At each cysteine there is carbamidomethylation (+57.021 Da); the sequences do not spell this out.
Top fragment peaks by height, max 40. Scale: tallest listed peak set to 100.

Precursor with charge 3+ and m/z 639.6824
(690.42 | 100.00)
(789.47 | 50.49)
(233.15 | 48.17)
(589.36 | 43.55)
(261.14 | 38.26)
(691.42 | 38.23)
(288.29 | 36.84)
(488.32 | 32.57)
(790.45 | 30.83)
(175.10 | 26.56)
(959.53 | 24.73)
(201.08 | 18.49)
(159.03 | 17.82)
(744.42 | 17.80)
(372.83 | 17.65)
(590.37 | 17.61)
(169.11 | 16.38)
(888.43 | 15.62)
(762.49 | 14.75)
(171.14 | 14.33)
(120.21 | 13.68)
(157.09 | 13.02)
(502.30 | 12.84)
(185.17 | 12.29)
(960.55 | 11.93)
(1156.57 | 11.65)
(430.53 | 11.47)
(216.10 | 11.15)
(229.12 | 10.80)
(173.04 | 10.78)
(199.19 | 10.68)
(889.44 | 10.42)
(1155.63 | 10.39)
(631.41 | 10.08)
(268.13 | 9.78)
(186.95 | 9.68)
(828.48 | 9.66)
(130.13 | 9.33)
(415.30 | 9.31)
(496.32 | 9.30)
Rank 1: FILDDASPVAVVTTAELR (99%)
Matched intensity: 69% | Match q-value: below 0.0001 | Neutral mass: 1916.025 Da
Matched peaks:
(690.42 | 100.00) "y6"
(789.47 | 50.49) "y7"
(233.15 | 48.17) "a2"
(589.36 | 43.55) "y5"
(261.14 | 38.26) "b2"
(691.42 | 38.23) "y6 M+1"
(288.29 | 36.84) "y2"
(488.32 | 32.57) "y4"
(790.45 | 30.83) "y7 M+1"
(175.10 | 26.56) "y1"
(959.53 | 24.73) "y9"
(201.08 | 18.49) "?"
(159.03 | 17.82) "?"
(744.42 | 17.80) "b7-H2O"
(372.83 | 17.65) "?"
(590.37 | 17.61) "y5 M+1"
(169.11 | 16.38) "?"
(888.43 | 15.62) "y8"
(762.49 | 14.75) "b7"
(171.14 | 14.33) "?"
(120.21 | 13.68) "?"
(157.09 | 13.02) "y1-H2O"
(502.30 | 12.84) "?"
(185.17 | 12.29) "?"
(960.55 | 11.93) "y9 M+1"
(1156.57 | 11.65) "?"
(430.53 | 11.47) "?"
(216.10 | 11.15) "?"
(229.12 | 10.80) "?"
(173.04 | 10.78) "?"
(199.19 | 10.68) "?"
(889.44 | 10.42) "y8 M+1"
(1155.63 | 10.39) "y11"
(631.41 | 10.08) "?"
(268.13 | 9.78) "?"
(186.95 | 9.68) "?"
(828.48 | 9.66) "?"
(130.13 | 9.33) "?"
(415.30 | 9.31) "?"
(496.32 | 9.30) "?"

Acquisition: Species of origin: Mycolicibacterium smegmatis. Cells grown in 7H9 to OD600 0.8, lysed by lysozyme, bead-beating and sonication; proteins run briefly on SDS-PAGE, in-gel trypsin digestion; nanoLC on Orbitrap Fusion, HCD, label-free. Conditions of this sample: material: whole cells; medium: Middlebrook 7H9; time: mid-exponential phase (OD600 0.8); genotype: wild type. The proteins had been digested by trypsin. Spectra were acquired on Orbitrap Fusion. Expect fragment mass errors of up to 0.5 m/z.